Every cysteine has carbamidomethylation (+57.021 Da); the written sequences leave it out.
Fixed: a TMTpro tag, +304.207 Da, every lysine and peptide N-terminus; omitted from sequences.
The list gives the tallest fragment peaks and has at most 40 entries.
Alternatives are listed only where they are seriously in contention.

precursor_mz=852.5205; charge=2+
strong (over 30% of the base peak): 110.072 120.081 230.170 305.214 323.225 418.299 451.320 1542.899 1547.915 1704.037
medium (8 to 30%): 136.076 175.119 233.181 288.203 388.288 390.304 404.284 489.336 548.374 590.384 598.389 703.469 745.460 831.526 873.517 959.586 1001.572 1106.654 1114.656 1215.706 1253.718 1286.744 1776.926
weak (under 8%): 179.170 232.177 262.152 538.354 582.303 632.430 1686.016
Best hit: LATLQQFFK
Estimated probability: 0.99
Other possibilities: none found
Calculated mass: 1703.0267 Da
Error: -0.2 ppm
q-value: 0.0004
Protein: E3 ubiquitin-protein ligase (UBR3, A0A9F2R620)
Species: Python bivittatus
Measured neutral mass: 1703.026 Da
Peak annotations: {"1704.037": "precursor", "451.320": "y1", "418.299": "b1", "305.214": "intact tag", "120.081": "imm(F)", "598.389": "y2", "745.460": "y3", "489.336": "b2", "831.526": "b5", "590.384": "b3", "390.304": "a1", "959.586": "b6", "703.469": "b4", "1106.654": "b7", "873.517": "y4", "1286.744": "y8", "1001.572": "y5", "1114.656": "y6", "1253.718": "b8", "1215.706": "y7"}

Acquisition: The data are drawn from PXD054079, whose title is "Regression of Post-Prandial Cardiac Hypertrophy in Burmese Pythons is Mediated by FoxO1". Sample origin: Python bivittatus. Experimental condition: material: heart ventricle tissue; mixed: pooled feeding timepoints (TMT multiplex). Protease for the digest: trypsin. Measurements were performed with Q Exactive HF-X as the instrument. Fragments with a clear isotope pattern were recalculated as singly charged ions.